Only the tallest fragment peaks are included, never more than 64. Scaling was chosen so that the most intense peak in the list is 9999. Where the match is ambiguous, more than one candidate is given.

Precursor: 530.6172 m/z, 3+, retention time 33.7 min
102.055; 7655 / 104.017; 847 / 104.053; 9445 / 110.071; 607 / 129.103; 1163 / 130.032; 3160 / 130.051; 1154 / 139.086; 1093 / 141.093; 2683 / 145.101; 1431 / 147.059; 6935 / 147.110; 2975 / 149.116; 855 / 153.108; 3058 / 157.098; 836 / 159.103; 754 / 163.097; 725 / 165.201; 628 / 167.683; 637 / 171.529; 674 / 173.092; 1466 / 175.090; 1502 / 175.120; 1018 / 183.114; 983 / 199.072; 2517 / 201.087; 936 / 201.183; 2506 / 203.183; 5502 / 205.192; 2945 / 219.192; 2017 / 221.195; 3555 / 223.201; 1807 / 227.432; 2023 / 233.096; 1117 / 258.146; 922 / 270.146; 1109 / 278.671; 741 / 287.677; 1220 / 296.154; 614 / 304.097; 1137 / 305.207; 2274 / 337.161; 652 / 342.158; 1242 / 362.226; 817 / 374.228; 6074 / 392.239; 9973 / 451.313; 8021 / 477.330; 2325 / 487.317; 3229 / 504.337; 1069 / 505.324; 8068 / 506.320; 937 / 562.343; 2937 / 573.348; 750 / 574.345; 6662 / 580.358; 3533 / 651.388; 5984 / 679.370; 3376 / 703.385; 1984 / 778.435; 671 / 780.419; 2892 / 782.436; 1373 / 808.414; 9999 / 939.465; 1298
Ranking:
  (itraq8)-SLC(pam)EMAEK(itraq8) (very likely)
Molecular formula: C53[13C]14H116N16[15N]2O21S2; Monoisotopic mass: 1588.8414 Da; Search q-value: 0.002; Observed mass: 1588.830 Da; Order not shown by the fragments: none
Peak assignments: {"Imm-E": 102.055, "Imm-M": 104.053, "int. AE-28": 173.092, "int. AE": 201.087, "int. C(pam)E": 304.097, "b1": 392.239, "y1": 451.313, "a2": 477.330, "b2-18": 487.317, "b2": 505.324, "y2-18": 562.343, "y2": 580.358, "y3": 651.388, "b3": 679.370, "a4": 780.419, "y4": 782.436, "b4": 808.414, "b5": 939.465}

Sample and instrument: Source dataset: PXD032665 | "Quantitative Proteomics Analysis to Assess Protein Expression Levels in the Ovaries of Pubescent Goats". Species sampled: Capra hircus. The sample: strain: Anhui white goat; material: ovary; itraq mix: prepubertal and pubertal ovaries. The digestion used trypsin. MS used: Q Exactive HF.